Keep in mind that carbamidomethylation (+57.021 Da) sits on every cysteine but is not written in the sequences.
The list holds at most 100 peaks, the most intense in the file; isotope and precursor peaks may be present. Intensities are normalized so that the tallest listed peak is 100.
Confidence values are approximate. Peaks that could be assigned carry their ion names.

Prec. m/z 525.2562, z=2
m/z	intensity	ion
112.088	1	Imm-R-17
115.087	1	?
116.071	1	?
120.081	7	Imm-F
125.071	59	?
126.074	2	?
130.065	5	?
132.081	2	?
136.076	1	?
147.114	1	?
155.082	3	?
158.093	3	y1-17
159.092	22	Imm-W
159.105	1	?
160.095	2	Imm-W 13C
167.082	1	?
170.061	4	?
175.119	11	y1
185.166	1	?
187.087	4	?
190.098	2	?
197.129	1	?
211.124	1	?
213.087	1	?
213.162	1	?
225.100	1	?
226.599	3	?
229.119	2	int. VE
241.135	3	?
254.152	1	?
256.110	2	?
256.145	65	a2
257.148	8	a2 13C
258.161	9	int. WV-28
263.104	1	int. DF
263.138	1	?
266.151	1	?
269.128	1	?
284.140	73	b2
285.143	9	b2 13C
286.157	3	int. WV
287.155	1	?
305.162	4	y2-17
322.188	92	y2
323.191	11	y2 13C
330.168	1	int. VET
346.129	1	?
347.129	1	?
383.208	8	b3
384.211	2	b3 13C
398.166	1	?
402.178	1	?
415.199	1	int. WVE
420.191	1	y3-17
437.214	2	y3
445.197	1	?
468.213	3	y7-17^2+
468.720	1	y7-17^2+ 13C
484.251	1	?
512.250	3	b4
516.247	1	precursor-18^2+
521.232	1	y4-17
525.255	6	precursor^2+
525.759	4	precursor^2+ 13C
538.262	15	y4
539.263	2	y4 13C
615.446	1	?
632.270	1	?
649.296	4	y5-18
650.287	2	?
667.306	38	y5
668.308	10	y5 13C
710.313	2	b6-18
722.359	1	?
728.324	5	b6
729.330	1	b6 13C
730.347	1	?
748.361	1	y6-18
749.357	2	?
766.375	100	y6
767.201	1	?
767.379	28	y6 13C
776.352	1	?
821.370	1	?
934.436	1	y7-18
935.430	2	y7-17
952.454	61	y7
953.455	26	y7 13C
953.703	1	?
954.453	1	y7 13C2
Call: PWVETDFR
How sure: 99%
Molecular formula: C49H68N12O14; Precursor mass error: +0.0 ppm; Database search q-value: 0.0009; Neutral mass: 1048.498 Da

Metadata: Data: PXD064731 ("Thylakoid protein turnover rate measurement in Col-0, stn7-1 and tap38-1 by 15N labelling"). Sample: Arabidopsis thaliana. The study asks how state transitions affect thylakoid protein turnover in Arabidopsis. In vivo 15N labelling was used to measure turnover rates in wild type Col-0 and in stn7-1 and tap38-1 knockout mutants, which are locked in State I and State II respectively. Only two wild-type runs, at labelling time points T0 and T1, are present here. Sample details: strain: Col-0; genotype: wild type; treatment: 15N metabolic labelling. Digestion was done with trypsin. Data were collected with HCD fragmentation on Orbitrap Exploris 240.